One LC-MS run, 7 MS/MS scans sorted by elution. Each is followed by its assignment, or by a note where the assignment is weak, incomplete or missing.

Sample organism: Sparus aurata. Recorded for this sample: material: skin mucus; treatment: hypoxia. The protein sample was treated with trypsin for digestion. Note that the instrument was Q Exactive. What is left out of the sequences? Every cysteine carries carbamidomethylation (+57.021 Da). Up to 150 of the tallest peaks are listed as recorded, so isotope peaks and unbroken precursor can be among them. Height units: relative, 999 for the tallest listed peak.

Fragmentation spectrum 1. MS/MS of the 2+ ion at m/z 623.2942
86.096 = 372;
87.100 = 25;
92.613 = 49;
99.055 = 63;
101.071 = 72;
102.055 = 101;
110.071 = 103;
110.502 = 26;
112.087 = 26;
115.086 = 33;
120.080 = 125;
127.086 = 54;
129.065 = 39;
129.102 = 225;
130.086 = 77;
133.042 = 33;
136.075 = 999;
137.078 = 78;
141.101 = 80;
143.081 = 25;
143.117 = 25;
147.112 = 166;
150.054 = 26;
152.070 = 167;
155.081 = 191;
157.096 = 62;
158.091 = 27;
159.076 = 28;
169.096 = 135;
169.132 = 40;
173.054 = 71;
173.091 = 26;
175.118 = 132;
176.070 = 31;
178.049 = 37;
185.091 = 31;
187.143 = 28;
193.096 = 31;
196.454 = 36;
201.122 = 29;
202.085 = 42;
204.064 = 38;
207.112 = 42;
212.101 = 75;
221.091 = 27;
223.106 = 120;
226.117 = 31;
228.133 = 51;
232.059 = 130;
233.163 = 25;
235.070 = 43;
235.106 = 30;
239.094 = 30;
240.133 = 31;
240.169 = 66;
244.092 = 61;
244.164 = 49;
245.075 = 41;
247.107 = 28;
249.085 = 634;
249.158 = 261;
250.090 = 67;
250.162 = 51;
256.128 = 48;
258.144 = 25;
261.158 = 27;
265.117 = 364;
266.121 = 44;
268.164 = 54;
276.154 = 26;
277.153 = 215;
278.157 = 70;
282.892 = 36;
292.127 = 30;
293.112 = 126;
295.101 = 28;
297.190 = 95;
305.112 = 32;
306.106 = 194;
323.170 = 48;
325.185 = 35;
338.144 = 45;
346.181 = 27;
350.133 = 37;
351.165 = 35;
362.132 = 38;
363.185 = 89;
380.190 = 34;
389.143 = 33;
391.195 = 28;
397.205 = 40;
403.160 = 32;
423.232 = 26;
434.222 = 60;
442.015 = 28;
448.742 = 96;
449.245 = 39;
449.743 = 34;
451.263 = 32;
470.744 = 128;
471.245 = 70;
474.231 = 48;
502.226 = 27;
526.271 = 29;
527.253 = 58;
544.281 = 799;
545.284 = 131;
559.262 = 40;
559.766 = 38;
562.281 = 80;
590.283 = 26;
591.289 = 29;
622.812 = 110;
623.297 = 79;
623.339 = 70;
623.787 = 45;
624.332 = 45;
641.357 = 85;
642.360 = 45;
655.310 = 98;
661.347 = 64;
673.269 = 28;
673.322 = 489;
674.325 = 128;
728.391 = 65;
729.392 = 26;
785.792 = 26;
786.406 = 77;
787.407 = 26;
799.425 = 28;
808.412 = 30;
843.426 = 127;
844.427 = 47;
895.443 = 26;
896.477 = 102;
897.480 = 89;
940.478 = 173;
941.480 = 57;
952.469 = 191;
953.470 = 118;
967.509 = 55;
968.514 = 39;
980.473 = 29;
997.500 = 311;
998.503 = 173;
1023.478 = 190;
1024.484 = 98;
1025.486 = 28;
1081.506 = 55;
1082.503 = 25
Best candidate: YEGSFVQASEK as its M+1 isotope
How sure: 98%
Source protein: Complement component 6, duplicate 2 (LOC115592262, A0A671WTN8)
Position in protein: 506-516
Taxon: Sparus aurata
Identified fragments: immonium Q = 101.071, immonium E = 102.055, immonium F = 120.080, y1-H2O = 129.102, y1-NH3 = 130.086, immonium Y = 136.075, immonium Y isotope = 137.078, y1 = 147.112, y2-H2O = 258.144, a2 = 265.117, a2 isotope = 266.121, y2 = 276.154, internal-GSF = 292.127, b2 = 293.112, b3 = 350.133, y3 = 363.185, internal-GSFV = 391.195, y4 = 434.222, y5 = 562.281, y6 = 661.347, y7 = 808.412, y8 = 895.443, y9 = 952.469, y9 isotope = 953.470, y10 = 1081.506, y10 isotope = 1082.503

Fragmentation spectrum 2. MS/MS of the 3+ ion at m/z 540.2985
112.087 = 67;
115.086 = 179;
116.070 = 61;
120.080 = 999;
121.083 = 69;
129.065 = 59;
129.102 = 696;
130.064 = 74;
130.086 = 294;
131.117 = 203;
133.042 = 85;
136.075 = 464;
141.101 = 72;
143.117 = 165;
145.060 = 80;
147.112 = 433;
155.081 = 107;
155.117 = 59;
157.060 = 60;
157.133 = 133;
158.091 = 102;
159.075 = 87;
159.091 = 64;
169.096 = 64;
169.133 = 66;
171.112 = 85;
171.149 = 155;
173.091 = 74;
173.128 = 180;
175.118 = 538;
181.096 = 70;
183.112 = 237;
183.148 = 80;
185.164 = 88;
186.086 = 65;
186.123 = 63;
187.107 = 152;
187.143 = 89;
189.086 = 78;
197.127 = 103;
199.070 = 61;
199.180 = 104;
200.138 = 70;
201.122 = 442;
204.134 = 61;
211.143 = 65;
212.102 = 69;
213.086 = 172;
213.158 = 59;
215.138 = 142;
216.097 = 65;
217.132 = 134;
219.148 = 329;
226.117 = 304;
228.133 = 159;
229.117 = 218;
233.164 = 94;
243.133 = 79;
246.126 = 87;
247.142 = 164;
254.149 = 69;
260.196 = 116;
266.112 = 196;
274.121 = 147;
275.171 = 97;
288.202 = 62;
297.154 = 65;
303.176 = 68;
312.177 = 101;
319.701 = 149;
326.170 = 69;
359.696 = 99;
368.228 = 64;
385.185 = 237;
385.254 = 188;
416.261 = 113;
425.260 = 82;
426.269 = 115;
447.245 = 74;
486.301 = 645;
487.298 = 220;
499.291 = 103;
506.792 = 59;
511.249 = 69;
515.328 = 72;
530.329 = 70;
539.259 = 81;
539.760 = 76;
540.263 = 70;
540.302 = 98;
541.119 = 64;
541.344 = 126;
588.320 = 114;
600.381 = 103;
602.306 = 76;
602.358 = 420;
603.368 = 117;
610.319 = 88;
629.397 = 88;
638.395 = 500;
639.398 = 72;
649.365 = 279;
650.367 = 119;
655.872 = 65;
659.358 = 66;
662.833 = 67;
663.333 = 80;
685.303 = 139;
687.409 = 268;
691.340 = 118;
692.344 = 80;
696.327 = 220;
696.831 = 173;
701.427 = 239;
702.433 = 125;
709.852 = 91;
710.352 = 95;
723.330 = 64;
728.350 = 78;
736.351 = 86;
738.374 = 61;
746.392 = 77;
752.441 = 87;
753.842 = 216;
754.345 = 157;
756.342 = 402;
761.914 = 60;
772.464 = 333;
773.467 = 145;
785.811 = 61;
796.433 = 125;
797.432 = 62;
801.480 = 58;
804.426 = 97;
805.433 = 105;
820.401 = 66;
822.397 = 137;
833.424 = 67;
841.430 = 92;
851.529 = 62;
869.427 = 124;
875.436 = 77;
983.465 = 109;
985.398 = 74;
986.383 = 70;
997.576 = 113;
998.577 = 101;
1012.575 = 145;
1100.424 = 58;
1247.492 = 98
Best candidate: VFSTANPQAVSVLQR as its M+2 isotope
How sure: 98%
Source protein: mitogen-activated protein kinase (MAPK12, A0A671TJN3)
Position in protein: 305-319
Taxon: Sparus aurata
Identified fragments: immonium R-NH3 = 112.087, immonium F = 120.080, immonium F isotope = 121.083, y1-NH3 = 158.091, y1 = 175.118, a2 = 219.148, b2 = 247.142, internal-PQA = 297.154, y2 = 303.176, y3 = 416.261, y9^2 = 499.291, y4 = 515.328, y5 = 602.358, y6 = 701.427, y6 isotope = 702.433, y7 = 772.464, y7 isotope = 773.467, y9 = 997.576, y9 isotope = 998.577

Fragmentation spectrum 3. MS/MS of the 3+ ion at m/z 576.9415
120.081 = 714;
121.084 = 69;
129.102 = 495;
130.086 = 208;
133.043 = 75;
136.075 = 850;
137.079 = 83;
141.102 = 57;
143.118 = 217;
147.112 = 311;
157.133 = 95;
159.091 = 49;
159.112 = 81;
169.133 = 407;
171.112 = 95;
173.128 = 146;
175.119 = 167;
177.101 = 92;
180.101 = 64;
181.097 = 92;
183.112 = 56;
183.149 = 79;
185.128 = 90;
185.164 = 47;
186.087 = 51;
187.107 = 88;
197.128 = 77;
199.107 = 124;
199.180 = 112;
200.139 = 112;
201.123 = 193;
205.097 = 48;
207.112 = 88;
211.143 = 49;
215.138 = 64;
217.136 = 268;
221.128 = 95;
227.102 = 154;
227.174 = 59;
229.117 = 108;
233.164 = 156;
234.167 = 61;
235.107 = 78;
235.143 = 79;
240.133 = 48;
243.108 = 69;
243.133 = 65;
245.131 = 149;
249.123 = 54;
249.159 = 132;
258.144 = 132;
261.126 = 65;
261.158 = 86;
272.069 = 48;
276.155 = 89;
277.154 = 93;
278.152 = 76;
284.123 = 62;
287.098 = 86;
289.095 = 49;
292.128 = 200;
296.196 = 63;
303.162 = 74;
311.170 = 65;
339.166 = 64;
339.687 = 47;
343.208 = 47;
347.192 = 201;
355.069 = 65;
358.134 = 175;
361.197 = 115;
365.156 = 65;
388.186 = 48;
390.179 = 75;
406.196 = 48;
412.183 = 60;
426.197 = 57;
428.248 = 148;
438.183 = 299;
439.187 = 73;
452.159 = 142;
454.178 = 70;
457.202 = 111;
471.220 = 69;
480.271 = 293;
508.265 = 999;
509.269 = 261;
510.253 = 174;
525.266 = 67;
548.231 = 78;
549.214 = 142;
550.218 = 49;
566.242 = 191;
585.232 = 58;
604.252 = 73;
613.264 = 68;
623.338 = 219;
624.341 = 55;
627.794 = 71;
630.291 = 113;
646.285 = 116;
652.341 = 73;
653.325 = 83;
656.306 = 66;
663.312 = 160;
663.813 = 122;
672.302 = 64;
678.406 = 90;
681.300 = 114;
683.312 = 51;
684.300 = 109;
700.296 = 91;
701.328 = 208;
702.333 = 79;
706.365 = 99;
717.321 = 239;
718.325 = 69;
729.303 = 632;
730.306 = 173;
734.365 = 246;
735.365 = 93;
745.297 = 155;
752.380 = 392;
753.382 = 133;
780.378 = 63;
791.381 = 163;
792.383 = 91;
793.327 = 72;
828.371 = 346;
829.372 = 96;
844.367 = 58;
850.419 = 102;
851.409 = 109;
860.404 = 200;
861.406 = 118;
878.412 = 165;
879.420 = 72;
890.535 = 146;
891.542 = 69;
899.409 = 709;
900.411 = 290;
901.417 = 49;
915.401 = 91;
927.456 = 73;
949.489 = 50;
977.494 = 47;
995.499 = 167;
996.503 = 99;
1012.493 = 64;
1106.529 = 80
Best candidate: LM[+15.9949]VDGNAIAVYQCMK
How sure: 99%
Source protein: Glyceraldehyde-3-phosphate dehydrogenase (GAPDHS, A0A671WFH9)
Position in protein: 66-80
Taxon: Sparus aurata
Identified fragments: y1-H2O = 129.102, y1-NH3 = 130.086, immonium C(cam) = 133.043, immonium Y = 136.075, immonium Y isotope = 137.079, y1 = 147.112, b2-CH4SO = 197.128, internal-GNA = 243.108, b2 = 261.126, y2 = 278.152, internal-DGN = 287.098, b3-CH4SO = 296.196, internal-DGNA = 358.134, y5^2 = 365.156, y3 = 438.183, y3 isotope = 439.187, internal-YQC = 452.159, y4-H2O = 548.231, y4-NH3 = 549.214, y4-NH3 isotope = 550.218, y4 = 566.242, y11^2 = 627.794, b6 = 646.285, b7-CH4SO = 653.325, b7-NH3 = 700.296, b7 = 717.321, b7 isotope = 718.325, y5 = 729.303, y5 isotope = 730.306, y6 = 828.371, y6 isotope = 829.372, y7 = 899.409, y7 isotope = 900.411, y7 2nd isotope = 901.417, y8 = 1012.493

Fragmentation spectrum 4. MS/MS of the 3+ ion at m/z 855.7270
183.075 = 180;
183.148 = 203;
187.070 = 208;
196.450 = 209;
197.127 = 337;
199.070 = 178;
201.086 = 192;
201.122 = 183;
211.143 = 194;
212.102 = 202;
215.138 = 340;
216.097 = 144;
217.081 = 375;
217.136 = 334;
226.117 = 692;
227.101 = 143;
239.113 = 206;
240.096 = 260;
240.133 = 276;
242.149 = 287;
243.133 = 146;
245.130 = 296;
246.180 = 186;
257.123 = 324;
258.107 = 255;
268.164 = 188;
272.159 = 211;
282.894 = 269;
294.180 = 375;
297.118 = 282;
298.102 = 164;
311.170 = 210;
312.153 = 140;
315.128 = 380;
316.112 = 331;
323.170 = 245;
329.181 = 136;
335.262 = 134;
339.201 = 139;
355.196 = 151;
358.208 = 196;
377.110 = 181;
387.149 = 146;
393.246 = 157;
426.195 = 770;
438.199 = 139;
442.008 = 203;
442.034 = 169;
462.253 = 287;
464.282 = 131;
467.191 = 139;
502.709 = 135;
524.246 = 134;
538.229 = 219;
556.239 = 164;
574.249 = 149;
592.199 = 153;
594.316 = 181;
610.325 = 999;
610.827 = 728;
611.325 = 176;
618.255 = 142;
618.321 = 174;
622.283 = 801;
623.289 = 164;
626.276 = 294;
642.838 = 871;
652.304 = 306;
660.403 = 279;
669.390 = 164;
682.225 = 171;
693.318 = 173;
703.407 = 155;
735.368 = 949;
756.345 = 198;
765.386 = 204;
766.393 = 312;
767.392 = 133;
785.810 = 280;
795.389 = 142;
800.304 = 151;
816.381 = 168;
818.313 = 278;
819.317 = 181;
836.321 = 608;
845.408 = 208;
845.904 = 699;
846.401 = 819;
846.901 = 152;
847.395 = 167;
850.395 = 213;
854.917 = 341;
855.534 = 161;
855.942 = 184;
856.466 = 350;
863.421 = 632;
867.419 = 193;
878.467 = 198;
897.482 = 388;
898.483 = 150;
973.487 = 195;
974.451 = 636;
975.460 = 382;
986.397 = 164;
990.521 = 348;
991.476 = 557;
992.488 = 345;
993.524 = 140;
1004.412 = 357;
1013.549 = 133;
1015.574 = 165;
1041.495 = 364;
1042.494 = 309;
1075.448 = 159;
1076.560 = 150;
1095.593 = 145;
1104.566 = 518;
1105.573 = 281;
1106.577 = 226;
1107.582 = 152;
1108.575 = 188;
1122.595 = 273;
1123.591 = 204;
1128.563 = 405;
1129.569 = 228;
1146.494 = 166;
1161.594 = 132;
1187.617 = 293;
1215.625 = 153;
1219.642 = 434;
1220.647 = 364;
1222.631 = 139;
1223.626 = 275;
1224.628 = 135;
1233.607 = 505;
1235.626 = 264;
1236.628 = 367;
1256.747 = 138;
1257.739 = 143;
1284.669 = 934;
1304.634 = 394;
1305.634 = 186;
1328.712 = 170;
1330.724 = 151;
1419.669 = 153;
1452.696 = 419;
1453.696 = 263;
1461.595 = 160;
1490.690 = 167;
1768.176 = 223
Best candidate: MLCGGTSEPAAADAEIQQLCDTVK
How sure: 99%
Source protein: Cystatin-B (LOC115570104, A0A671WCN9)
Position in protein: 3-26
Taxon: Sparus aurata
Specificity: one end was not made by the enzyme
Identified fragments: internal-GGT = 216.097, a2 = 217.136, internal-PAA = 240.133, b2 = 245.130, y2 = 246.180, internal-AAD = 258.107, internal-DAE-H2O = 298.102, internal-PAAA = 311.170, internal-DAE = 316.112, internal-CDT = 377.110, b3-H2O = 387.149, internal-PAAAD = 426.195, y4 = 462.253, y5 = 622.283, y5 isotope = 623.289, y6 = 735.368, b8-H2O = 818.313, b8-H2O isotope = 819.317, b8 = 836.321, y7-H2O = 845.408, y7-NH3 = 846.401, y7 = 863.421, y8-NH3 = 974.451, y8-NH3 isotope = 975.460, b10-H2O = 986.397, y8 = 991.476, b10 = 1004.412, b11 = 1075.448, y9 = 1104.566, y9 isotope = 1105.573, y9 2nd isotope = 1106.577, y9 3rd isotope = 1107.582, b12 = 1146.494, y10 = 1233.607, y11 = 1304.634, y11 isotope = 1305.634, y12 = 1419.669, b15 = 1461.595

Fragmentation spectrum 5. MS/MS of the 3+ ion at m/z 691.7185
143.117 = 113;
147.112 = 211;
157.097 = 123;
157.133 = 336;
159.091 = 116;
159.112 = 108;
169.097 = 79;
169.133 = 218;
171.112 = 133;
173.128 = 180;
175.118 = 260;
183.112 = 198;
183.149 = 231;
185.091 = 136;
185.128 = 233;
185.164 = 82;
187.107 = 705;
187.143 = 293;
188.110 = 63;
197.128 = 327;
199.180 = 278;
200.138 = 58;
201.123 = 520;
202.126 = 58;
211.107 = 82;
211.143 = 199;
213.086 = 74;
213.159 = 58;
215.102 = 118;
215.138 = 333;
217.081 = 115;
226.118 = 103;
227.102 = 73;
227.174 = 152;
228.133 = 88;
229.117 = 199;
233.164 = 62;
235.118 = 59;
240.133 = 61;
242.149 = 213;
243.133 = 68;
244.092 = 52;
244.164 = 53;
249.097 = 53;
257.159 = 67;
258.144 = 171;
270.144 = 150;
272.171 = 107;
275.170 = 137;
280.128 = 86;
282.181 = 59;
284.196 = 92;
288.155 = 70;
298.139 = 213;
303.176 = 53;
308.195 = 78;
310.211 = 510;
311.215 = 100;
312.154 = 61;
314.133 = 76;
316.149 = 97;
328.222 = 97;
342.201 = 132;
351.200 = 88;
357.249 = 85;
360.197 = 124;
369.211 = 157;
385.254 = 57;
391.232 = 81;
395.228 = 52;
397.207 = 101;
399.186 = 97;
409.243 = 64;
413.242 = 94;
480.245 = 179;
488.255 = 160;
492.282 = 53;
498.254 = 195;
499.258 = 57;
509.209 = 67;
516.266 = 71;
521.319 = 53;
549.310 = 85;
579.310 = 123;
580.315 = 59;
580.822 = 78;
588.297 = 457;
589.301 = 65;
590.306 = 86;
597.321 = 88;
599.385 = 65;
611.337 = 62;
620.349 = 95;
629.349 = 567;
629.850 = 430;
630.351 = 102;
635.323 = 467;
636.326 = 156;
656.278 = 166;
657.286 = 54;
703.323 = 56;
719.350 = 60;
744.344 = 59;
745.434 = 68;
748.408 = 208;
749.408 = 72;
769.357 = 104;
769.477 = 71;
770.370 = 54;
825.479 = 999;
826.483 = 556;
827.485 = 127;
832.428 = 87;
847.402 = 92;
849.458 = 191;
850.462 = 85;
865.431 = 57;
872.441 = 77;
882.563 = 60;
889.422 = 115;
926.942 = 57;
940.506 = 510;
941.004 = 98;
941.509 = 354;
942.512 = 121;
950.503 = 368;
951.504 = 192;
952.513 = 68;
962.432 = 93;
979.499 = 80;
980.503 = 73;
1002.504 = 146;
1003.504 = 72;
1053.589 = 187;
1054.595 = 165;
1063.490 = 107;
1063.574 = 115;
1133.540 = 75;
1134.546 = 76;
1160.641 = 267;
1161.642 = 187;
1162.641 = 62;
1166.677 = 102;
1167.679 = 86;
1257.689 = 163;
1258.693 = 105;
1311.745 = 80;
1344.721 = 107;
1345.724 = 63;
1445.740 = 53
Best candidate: EVSVTVISPPITTLFQGQR as its M+1 isotope
How sure: 50%
Other candidates: EVSVTVLSPPITTLFQGQR as its M+1 isotope (confidence 50%)
Leucine and isoleucine cannot be told apart here.
Identified fragments (top candidate): y1 = 175.118, a2 = 201.123, a2 isotope = 202.126, b2-H2O = 211.107, b2 = 229.117, a3 = 288.155, b3-H2O = 298.139, y2 = 303.176, internal-PPI = 308.195, b3 = 316.149, y3 = 360.197, internal-ISPP = 395.228, b4-H2O = 397.207, internal-PPIT = 409.243, y4 = 488.255, b5-H2O = 498.254, b5-H2O isotope = 499.258, b5 = 516.266, y10^2 = 580.822, b6-H2O = 597.321, y11-H2O^2 = 620.349, y11^2 = 629.349, y11^2 isotope = 629.850, y11^2 2nd isotope = 630.351, y5 = 635.323, y5 isotope = 636.326, y6 = 748.408, y6 isotope = 749.408, y7-NH3 = 832.428, y7 = 849.458, y7 isotope = 850.462, y8 = 950.503, y8 isotope = 951.504, y8 2nd isotope = 952.513, y10 = 1160.641, y10 isotope = 1161.642, y10 2nd isotope = 1162.641, y11 = 1257.689, y11 isotope = 1258.693, y12 = 1344.721, y12 isotope = 1345.724

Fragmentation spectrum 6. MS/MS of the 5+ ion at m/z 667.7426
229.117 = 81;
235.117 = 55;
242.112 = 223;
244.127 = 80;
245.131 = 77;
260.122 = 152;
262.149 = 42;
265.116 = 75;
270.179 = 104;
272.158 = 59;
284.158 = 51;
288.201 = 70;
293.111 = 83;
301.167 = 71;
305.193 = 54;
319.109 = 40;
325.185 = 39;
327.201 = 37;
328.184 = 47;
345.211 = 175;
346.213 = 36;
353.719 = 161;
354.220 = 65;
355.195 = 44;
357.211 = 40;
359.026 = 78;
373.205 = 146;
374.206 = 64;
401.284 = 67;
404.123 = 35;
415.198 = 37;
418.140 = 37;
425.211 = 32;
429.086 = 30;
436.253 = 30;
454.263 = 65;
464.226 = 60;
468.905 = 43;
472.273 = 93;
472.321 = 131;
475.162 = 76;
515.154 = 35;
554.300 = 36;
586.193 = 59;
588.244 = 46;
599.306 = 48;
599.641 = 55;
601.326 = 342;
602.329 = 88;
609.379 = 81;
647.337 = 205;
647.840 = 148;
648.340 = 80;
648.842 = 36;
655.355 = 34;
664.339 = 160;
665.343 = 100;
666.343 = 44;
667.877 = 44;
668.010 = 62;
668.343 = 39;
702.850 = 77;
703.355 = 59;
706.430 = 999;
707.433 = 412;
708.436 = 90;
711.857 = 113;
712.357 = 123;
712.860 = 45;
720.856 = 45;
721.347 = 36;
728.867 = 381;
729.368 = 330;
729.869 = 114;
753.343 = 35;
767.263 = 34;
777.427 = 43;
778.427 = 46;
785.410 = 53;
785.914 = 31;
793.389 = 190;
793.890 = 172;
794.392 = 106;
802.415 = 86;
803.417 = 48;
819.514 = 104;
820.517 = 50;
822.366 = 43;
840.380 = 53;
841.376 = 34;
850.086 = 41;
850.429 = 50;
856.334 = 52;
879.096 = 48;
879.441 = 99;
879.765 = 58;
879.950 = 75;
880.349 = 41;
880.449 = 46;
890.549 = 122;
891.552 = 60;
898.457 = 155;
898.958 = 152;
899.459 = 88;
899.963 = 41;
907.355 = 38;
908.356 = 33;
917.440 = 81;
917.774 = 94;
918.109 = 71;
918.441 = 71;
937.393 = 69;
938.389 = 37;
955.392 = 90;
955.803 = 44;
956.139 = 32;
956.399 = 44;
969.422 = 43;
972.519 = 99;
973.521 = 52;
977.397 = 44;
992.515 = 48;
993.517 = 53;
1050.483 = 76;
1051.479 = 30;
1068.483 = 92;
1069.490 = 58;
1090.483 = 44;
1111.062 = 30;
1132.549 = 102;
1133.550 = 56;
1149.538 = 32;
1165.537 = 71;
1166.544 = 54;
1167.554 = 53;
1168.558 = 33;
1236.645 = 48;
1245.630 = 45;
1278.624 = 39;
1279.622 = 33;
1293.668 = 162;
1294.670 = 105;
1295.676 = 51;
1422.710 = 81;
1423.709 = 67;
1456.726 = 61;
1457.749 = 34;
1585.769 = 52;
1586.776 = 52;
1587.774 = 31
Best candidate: no peptide assigned

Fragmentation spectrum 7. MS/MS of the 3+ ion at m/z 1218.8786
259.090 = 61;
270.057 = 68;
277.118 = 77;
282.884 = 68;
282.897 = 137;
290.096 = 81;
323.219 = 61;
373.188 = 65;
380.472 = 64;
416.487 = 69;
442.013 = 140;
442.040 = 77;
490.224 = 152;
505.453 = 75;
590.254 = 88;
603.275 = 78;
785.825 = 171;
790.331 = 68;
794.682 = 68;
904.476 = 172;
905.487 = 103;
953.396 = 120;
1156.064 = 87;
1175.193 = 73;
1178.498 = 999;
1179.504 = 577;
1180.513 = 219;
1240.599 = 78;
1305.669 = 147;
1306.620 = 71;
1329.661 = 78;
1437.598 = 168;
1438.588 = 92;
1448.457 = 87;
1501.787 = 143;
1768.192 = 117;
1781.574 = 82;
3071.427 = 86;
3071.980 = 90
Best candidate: FGSSEIYNIVEAFEEVSDSLCVPQYNADGEER as its M+1 isotope
How sure: 55%
Other candidates: FGSSEIYN[+0.9840]IVEAFEEVSDSLCVPQYNADGEER (confidence 5%)
The extra dalton could be deamidation or an isotope peak.
Identified fragments (top candidate): internal-SDS = 290.096, internal-LCV = 373.188, y4 = 490.224, b6-H2O = 603.275, y7 = 790.331, y8 = 953.396, y10 = 1178.498, y10 isotope = 1179.504, y10 2nd isotope = 1180.513, y12 = 1437.598